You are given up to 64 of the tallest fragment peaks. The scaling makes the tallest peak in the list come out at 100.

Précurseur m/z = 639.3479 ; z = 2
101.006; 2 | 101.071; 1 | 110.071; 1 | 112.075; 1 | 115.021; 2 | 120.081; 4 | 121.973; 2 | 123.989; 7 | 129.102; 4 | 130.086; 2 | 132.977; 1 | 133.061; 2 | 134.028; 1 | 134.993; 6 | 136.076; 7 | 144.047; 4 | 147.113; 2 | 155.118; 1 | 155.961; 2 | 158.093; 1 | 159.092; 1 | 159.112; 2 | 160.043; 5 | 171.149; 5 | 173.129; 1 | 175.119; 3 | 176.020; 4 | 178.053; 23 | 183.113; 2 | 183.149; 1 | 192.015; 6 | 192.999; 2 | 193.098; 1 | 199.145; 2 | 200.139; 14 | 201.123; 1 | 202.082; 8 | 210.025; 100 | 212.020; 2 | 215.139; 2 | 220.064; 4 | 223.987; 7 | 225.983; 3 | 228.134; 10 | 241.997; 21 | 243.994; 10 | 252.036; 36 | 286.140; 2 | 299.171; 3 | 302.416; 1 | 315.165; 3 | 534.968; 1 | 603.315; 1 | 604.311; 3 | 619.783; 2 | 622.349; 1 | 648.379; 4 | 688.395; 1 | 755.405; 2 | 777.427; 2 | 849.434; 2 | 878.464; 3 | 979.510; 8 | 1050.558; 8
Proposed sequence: NLATTEGAVVFR
How sure: secure, 99%
Other contenders: none
PTMs: none; Monoisotopic mass: 1276.6776 Da; Mass error: +2.9 ppm; Explained intensity: 16%; Cleavages seen: 6 of 11; Stretches of unproven order: N1-L2, G7-F11
Fragment ions: 120.081 = immonium F | 158.093 = y1-NH3 | 175.119 = y1 | 200.139 = a2 | 228.134 = b2 | 299.171 = b3 | 648.379 = y6 | 777.427 = y7 | 878.464 = y8 | 979.510 = y9 | 1050.558 = y10

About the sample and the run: Digestion: trypsin. MS instrument: Orbitrap Fusion. Fragment peaks have been charge-reduced to 1+ wherever their charge could be determined.